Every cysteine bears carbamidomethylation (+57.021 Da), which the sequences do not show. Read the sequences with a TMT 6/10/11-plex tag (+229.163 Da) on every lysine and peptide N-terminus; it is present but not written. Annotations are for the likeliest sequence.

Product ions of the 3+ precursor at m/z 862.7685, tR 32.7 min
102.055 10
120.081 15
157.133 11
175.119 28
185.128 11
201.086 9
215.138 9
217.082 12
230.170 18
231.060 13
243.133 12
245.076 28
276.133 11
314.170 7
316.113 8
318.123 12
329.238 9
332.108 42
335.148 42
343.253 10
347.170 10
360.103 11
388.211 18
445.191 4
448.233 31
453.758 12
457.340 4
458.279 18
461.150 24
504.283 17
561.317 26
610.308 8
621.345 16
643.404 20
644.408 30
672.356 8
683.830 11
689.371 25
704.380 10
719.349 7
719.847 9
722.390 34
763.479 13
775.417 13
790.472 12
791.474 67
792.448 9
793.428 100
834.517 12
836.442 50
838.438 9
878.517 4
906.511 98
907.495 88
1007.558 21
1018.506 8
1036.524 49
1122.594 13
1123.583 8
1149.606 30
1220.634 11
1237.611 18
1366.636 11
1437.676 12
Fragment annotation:
102.055	immonium E
120.081	immonium F
157.133	internal AI-CO
175.119	y1
185.128	internal AI
201.086	internal EA
215.138	internal IT
217.082	internal TD
230.170	intact tag
231.060	internal DD
243.133	internal LE
245.076	internal DE
276.133	internal FQ
314.170	internal EAL
316.113	internal DEA
318.123	y2-NH3
329.238	b1
332.108	internal TDD
335.148	y2
347.170	internal AFQ
360.103	internal DDE
445.191	internal ITDD
448.233	y3
458.279	b2
461.150	internal TDDE
561.317	y4
621.345	b3
689.371	y5
704.380	b4-H2O
722.390	b4
775.417	b5-H2O
793.428	b5
836.442	y6
878.517	a6
906.511	b6
1007.558	b7
1018.506	y8-H2O
1036.524	y8
1122.594	b8
1149.606	y9
1220.634	y10
1237.611	b9
Shortlist: {"VEYTAITDDEALEAFQLLCR": "very high"}
PTMs: only the fixed ones
Monoisotopic mass: 2585.2886 Da
Mass error: -1.9 ppm
Bond coverage: 18 of 19
Protein: Tryptophan synthase beta chain (trpB, A0A5P6NFH0)
Protein positions: 333-352
Observed mass: 2585.284 Da
Order not shown by the fragments: E13-A14

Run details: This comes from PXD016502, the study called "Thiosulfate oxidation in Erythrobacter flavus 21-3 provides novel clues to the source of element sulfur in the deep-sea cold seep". The sample derives from Qipengyuania flava. The study asks how the cold-seep bacterium Erythrobacter flavus 21-3, which lacks the Sox complex, oxidises thiosulfate and makes zero-valent sulfur. TMT proteomics compared cells grown in 2216E medium with or without 40 mM thiosulfate, harvested at 18 h and 36 h, in three biological replicates. Candidate genes were then tested with knockout mutants. Experimental condition: strain: 21-3; genome: CP032228; material: cells; genotype: wild type; medium: 2216E marine broth in artificial seawater. Protein digestion was performed with trypsin. Instrument and fragmentation method: Q Exactive Plus, HCD.